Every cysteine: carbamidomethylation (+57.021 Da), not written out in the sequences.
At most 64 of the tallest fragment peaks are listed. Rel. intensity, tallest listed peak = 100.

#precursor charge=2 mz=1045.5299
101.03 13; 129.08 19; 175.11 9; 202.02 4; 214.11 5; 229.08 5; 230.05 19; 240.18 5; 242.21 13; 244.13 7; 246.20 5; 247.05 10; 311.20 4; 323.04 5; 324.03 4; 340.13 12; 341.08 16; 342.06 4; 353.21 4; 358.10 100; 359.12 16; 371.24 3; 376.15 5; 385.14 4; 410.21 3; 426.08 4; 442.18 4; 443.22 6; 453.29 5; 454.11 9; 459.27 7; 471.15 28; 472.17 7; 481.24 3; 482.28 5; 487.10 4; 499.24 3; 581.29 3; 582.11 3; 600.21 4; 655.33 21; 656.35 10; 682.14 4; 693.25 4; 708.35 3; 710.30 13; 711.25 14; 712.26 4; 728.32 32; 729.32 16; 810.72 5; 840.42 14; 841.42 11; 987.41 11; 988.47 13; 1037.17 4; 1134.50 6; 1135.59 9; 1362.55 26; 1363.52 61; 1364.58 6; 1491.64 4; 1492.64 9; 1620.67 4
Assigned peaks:
- y1, 175.11
- y2, 246.20
- y4, 459.27
- y6, 655.33
- y8, 840.42
- y9, 987.41
- y10, 1134.50
- y12, 1362.55
- y13, 1491.64
- y17²⁺, 988.47
- b2, 230.05
- b3, 358.10
- b4, 471.15
- b6, 728.32
- y2-NH3, 229.08
- y4-NH3, 442.18
- b3-H2O, 340.13
- b3-NH3, 341.08
- b4-H2O, 453.29
- b4-NH3, 454.11
- b5-H2O, 581.29
- b5-NH3, 582.11
- b6-H2O, 710.30
- b6-NH3, 711.25
- a2, 202.02
- a4, 443.22
- b3+i, 359.12
- b4+i, 472.17
- y6+i, 656.35
- b6-NH3+i, 712.26
- b6+i, 729.32
Peptide matches:
1) NDQLKEPMFFGQPVNVAR (firm, 99%)
Calculated monoisotopic mass: 2089.0415 Da
Error: +1.8 ppm
Bond coverage: 13 of 17
Observed mass: 2089.045 Da
Residues whose order the peaks leave open: P7-M8, G11-Q12, P13-V14, N15-V16

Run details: Species of origin: Salmonella phage SPN3US. Sample details: material: cells; medium: M9CA medium with glucose. The proteins underwent trypsin digestion. Instrument for these spectra: Orbitrap Fusion Lumos. Low-resolution MS/MS; allow 0.5 m/z on fragment masses.